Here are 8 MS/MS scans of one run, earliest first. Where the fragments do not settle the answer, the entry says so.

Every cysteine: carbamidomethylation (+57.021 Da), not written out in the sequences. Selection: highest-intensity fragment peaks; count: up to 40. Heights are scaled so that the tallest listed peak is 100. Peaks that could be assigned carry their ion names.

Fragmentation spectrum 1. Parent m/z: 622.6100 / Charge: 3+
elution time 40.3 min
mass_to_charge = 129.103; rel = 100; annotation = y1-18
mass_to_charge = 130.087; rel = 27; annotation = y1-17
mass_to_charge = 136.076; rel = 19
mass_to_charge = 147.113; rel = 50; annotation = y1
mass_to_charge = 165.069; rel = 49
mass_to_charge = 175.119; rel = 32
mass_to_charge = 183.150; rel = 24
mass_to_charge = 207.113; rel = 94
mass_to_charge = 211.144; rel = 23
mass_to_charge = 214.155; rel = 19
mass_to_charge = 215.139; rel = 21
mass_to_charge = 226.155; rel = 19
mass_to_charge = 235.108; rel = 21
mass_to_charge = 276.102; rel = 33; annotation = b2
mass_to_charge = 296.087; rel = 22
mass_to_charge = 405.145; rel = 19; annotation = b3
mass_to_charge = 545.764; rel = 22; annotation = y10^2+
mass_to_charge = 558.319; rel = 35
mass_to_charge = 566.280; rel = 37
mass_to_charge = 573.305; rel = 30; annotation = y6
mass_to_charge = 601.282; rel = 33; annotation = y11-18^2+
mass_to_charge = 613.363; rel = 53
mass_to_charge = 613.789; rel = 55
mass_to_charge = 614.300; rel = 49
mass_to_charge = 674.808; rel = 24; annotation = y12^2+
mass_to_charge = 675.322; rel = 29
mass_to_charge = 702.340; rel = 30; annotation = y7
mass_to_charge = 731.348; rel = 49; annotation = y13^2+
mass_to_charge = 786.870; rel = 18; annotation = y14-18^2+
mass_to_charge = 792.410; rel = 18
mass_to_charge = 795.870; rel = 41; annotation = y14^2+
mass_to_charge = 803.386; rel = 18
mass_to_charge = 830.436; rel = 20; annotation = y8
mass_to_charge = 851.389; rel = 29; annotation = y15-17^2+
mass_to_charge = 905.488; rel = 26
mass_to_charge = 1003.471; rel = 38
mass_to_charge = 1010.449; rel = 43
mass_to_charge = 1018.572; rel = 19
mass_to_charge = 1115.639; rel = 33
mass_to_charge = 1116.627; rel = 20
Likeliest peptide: M(+15.99)QEIEEMEKESGPGQK
How sure: confident
Explained intensity: 39%
Cleavages seen: 8 of 15

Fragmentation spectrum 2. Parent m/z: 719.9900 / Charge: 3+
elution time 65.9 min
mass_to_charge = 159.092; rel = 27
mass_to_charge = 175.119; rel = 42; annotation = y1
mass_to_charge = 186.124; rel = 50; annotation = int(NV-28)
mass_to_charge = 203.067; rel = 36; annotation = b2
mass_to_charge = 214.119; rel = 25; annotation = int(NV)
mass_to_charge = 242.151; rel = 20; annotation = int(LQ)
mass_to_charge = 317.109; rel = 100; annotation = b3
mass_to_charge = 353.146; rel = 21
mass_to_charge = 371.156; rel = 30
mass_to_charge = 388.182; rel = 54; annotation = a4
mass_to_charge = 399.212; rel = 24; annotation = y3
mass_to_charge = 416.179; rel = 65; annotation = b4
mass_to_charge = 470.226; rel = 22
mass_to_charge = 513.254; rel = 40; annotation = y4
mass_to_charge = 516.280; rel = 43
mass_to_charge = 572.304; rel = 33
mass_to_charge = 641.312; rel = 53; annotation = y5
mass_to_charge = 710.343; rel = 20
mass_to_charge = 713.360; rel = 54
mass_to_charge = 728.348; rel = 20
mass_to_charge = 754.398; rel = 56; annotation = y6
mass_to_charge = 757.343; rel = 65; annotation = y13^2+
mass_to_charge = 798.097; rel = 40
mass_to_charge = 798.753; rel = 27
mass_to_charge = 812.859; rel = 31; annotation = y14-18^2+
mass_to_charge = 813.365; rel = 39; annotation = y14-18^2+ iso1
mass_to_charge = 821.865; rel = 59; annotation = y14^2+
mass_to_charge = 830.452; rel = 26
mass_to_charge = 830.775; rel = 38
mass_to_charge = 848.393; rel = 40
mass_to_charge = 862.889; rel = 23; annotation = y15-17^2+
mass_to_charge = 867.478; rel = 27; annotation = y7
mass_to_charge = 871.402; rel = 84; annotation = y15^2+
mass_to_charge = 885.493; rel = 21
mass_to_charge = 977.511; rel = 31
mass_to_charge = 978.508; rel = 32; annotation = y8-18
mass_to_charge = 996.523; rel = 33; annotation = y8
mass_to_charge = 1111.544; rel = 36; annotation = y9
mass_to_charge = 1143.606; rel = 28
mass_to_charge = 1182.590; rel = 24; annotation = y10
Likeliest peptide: SDNVVEGNCADELLQNSHR with an M+1 precursor
How sure: probable
Explained intensity: 66%
Cleavages seen: 14 of 18

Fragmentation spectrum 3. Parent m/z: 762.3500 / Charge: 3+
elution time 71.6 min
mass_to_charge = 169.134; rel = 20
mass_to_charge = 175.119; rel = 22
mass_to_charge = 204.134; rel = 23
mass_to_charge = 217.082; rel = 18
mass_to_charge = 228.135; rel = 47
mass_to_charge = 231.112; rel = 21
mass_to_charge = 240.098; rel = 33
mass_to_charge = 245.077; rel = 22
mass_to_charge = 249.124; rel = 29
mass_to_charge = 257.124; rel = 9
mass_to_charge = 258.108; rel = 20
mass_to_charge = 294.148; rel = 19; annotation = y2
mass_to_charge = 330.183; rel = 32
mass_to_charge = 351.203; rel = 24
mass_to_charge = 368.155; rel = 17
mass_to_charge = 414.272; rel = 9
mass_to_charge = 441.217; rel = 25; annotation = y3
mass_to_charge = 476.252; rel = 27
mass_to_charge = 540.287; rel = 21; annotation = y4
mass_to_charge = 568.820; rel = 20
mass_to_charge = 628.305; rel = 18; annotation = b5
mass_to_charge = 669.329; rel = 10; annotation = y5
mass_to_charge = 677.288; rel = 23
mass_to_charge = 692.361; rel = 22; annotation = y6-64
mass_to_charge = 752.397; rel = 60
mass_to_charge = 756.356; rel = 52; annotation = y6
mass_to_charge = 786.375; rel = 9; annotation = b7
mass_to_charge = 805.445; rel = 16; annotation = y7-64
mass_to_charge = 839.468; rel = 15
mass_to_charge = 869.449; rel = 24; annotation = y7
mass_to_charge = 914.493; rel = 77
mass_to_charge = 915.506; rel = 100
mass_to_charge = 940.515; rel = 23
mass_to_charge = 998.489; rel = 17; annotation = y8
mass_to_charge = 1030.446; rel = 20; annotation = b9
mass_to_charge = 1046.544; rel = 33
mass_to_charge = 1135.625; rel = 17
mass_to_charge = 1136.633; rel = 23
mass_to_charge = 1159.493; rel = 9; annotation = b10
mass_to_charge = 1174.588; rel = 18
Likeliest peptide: KQQNESAEDEQELSEVFM(+15.99)K
How sure: confident
Explained intensity: 25%
Cleavages seen: 11 of 18

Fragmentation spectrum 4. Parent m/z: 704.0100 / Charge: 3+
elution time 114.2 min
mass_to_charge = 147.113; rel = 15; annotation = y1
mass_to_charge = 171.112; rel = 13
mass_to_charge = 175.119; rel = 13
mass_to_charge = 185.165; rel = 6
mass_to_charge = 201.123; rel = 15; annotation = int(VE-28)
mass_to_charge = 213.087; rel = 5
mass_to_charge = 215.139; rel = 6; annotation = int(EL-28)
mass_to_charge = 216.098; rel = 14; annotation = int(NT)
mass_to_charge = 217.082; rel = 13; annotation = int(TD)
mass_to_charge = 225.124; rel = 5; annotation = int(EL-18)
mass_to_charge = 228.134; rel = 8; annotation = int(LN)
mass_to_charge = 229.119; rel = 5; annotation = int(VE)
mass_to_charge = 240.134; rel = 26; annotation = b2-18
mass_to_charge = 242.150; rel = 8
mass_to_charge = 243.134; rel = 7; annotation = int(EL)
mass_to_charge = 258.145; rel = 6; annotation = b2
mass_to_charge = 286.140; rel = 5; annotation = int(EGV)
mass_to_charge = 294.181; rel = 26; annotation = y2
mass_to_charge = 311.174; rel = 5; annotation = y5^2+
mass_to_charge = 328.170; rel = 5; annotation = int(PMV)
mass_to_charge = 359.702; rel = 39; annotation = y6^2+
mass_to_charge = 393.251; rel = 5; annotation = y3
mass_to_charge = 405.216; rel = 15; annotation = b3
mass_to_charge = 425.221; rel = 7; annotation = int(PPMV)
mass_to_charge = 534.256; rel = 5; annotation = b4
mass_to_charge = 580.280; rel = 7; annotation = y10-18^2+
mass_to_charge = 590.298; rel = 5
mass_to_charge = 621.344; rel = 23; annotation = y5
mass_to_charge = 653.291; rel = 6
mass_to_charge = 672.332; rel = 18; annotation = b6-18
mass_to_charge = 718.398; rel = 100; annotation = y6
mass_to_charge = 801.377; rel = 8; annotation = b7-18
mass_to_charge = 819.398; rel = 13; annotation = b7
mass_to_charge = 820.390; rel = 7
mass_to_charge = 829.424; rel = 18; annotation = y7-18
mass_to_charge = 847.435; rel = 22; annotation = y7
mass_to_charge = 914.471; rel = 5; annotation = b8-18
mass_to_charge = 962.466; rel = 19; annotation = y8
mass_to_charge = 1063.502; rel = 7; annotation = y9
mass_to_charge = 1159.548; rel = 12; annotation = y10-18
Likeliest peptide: EKFEGVELNTDEPPMVFK with an M+1 precursor
How sure: likely
Alternative assignments: EKFEGVELN(+0.98)TDEPPMVFK, unlikely

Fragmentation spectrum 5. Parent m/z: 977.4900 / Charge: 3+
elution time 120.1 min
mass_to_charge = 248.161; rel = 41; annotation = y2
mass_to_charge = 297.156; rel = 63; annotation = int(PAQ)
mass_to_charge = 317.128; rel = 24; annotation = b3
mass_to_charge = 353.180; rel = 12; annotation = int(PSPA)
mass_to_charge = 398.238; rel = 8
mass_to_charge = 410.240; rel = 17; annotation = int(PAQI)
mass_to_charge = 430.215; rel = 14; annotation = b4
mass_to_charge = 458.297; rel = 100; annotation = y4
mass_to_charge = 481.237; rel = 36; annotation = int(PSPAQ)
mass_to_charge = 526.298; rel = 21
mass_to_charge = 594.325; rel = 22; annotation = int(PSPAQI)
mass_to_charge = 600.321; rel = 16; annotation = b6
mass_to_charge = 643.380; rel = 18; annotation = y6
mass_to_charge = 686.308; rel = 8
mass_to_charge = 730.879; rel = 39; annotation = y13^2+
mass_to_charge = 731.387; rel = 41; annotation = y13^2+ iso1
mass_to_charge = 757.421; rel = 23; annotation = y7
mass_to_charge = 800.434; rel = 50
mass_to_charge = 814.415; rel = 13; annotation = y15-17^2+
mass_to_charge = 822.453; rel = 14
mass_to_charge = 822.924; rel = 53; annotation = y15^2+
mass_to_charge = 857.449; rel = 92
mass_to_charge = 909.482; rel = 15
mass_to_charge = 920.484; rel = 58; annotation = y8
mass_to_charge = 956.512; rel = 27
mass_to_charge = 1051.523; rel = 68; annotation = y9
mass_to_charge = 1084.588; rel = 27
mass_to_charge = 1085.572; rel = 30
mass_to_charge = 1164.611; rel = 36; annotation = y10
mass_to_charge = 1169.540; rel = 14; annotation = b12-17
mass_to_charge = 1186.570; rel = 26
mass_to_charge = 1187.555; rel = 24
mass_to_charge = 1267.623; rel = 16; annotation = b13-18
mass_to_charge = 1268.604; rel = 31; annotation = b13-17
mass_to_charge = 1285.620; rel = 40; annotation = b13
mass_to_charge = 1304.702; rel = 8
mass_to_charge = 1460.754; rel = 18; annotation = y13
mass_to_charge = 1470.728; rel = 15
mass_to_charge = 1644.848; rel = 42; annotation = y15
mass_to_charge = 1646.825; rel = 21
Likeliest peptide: MGQLGLGNQTDAVPSPAQIMYNGQPITK with an M+1 precursor
How sure: probable
Explained intensity: 69%
Cleavages seen: 12 of 27
Apparently also in the isolation window: GLGGLQPAQSPPLSPEDSLGAVGPASLEQR, 3+, precursor 976.84. Ions: 398.238 b5, 526.298 b6, 822.453 b9, 857.449 y8, 909.482 b10, 956.512 y9

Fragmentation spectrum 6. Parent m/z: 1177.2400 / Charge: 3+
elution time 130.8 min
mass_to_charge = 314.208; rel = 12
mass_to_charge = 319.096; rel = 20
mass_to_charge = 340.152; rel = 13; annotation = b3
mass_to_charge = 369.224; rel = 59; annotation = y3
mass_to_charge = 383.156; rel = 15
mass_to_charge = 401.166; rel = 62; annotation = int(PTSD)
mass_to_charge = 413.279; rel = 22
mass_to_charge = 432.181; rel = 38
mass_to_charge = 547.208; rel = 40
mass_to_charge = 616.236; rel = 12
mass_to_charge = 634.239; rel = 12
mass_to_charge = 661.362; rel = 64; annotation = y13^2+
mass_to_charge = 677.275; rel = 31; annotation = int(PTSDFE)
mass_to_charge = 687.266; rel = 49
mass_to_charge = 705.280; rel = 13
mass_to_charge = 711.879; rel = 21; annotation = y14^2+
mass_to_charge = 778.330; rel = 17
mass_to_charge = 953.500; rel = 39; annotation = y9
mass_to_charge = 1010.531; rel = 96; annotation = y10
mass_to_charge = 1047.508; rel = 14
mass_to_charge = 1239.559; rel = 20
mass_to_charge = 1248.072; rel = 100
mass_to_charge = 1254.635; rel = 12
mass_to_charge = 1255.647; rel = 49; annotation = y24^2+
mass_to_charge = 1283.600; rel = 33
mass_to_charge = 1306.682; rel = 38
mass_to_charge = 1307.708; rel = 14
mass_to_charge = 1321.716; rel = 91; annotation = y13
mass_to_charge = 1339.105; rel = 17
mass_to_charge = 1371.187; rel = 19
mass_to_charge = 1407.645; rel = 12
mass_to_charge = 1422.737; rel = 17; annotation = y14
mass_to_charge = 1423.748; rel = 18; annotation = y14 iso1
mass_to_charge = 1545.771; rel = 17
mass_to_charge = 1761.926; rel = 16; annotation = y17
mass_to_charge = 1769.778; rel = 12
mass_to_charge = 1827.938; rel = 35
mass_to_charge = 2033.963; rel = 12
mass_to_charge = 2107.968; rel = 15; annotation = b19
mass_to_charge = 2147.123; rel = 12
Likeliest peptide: (+42.01)-AEPTSDFETPIGWHASPELTPTLGPLSDTAPPR
How sure: probable
Explained intensity: 49%
Cleavages seen: 8 of 32

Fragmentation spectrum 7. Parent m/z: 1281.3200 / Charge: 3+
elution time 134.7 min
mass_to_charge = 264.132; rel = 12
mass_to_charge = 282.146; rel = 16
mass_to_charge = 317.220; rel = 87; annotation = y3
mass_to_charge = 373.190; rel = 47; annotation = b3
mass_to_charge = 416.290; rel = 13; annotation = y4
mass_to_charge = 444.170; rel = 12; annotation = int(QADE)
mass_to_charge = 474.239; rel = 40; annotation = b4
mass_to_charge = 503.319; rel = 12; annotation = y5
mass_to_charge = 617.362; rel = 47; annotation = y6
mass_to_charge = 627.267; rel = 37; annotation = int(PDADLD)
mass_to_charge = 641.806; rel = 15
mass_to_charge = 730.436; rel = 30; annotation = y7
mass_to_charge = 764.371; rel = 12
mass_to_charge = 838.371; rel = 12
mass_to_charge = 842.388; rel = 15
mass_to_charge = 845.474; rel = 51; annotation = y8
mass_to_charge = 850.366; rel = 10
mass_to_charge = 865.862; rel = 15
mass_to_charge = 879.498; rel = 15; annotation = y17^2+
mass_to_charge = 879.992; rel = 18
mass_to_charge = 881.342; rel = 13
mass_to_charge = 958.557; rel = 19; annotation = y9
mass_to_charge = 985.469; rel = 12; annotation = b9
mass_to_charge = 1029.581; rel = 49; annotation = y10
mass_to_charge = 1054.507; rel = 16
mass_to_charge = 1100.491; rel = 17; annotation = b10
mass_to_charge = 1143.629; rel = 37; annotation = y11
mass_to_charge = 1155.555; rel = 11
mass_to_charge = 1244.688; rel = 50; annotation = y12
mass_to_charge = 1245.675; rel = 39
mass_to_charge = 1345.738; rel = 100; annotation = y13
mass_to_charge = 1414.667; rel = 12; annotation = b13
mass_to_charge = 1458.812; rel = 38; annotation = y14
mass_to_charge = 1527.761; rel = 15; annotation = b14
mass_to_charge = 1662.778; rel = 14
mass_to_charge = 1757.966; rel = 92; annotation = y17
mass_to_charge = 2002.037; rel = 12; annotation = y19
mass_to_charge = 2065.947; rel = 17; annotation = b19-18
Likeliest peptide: MIQTPDADLDVTNIIQADEPTTLTTNALDLNSVLGK with an M+1 precursor
How sure: probable
Explained intensity: 80%
Cleavages seen: 20 of 35

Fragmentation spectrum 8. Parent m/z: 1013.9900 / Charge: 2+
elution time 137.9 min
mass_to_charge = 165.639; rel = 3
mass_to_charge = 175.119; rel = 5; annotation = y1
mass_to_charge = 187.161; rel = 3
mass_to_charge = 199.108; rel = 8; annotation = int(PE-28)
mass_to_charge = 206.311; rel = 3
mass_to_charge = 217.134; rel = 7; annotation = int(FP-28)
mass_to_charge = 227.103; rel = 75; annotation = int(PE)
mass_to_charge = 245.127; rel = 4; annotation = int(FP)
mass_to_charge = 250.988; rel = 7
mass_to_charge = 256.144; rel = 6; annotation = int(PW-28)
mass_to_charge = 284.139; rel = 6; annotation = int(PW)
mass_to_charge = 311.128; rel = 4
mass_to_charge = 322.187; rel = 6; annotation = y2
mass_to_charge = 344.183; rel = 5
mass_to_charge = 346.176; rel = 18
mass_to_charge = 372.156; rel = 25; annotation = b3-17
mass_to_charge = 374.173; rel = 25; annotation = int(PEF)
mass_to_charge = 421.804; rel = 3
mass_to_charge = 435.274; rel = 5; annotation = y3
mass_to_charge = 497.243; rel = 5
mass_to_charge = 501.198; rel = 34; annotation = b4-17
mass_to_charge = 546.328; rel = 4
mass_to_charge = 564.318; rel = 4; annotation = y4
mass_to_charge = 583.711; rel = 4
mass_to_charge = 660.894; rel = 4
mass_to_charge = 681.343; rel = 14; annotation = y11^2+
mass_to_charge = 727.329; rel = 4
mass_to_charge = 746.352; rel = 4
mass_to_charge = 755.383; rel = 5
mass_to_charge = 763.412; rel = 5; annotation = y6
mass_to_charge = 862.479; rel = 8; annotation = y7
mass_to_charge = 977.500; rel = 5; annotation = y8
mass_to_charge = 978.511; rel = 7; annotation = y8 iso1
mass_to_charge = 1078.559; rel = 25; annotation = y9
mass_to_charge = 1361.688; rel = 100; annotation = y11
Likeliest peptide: QYPEFPWTDVQAEIFR with an M+1 precursor
How sure: probable
Explained intensity: 83%
Cleavages seen: 9 of 15

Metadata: The sample was obtained from Homo sapiens. Conditions of this sample: strain: UT-7; material: cultured cells; fraction: SCX fraction 2; method: Q Exactive, label-free. Digested with trypsin. MS2 fragmentation method: HCD.